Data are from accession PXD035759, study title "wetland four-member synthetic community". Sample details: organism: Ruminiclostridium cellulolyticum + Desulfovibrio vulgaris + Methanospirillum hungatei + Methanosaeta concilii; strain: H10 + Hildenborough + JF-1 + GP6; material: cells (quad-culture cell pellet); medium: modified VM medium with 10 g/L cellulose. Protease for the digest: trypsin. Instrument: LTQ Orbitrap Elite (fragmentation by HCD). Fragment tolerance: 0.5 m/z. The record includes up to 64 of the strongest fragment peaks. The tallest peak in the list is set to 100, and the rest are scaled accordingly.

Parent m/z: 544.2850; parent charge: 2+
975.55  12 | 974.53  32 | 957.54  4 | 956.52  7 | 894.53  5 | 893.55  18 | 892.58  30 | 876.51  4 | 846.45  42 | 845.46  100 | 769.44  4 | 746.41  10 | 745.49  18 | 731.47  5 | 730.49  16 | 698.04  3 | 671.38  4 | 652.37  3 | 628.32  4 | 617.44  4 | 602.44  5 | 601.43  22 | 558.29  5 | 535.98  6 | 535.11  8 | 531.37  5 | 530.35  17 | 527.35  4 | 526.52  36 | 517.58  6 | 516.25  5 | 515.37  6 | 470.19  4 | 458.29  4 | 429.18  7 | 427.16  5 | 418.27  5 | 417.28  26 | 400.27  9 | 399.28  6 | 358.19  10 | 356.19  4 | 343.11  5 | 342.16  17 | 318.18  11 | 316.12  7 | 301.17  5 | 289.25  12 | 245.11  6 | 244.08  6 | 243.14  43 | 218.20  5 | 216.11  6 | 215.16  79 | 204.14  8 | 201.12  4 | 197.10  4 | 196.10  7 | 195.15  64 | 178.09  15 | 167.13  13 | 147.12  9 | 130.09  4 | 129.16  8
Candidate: LEDEAIQAAK 0.99
Stretches of unproven order: none
Matched peaks: 147.12 -> y1, 218.20 -> y2, 289.25 -> y3, 417.28 -> y4, 530.35 -> y5, 601.43 -> y6, 301.17 -> y6^2+, 730.49 -> y7, 845.46 -> y8, 974.53 -> y9, 243.14 -> b2, 358.19 -> b3, 558.29 -> b5, 671.38 -> b6, 129.16 -> y1-H2O, 201.12 -> y2-NH3, 399.28 -> y4-H2O, 400.27 -> y4-NH3, 956.52 -> y9-H2O, 215.16 -> a2, 535.11 -> parent-H2O^2+, 418.27 -> y4 isotope, 531.37 -> y5 isotope, 602.44 -> y6 isotope, 731.47 -> y7 isotope, 846.45 -> y8 isotope, 975.55 -> y9 isotope